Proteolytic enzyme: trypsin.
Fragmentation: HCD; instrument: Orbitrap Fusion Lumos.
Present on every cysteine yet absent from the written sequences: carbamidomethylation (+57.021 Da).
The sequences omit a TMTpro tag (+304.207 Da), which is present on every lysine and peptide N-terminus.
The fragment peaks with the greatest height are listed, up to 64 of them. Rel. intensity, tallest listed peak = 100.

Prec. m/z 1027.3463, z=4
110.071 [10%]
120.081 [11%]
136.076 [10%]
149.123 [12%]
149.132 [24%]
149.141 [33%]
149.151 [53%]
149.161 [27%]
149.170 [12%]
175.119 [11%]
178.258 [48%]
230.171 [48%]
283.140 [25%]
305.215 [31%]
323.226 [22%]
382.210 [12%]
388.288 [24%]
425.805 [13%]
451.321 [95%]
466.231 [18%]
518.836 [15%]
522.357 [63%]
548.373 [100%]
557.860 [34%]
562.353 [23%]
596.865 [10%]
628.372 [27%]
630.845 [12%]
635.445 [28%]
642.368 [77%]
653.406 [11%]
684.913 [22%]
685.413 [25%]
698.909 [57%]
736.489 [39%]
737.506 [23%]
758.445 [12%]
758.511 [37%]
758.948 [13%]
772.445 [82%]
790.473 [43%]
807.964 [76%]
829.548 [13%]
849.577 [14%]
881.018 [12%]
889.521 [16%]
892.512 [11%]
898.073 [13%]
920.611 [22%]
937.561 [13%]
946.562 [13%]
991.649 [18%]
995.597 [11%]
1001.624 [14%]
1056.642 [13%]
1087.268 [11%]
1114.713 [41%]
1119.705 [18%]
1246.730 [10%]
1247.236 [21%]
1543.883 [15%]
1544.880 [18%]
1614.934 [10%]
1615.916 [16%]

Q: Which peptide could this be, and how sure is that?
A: KLGESCIFAPANVTSEKEIQAALTLAK 99%

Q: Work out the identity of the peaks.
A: 120.081 is imm(F) | 283.140 is internal PAN | 305.215 is cleaved tag | 382.210 is internal PANV | 425.805 is b2^2 | 451.321 is y1 | 518.836 is b4^2 | 522.357 is y2 | 562.353 is b5^2 | 635.445 is y3 | 642.368 is b6^2 | 698.909 is b7^2 | 736.489 is y4 | 772.445 is b8^2 | 807.964 is b9^2 | 849.577 is y5 | 920.611 is y6 | 991.649 is y7 | 1119.705 is y8 | 1246.730 is y18^2 | 1247.236 is y18^2+i | 1543.883 is b8 | 1544.880 is b8+i

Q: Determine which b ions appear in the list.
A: b2, b4, b5, b6, b7, b8 and b9.

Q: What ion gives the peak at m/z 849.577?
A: At m/z 849.577: y5, corresponding to the last 5 residues (LTLAK), charge 1+.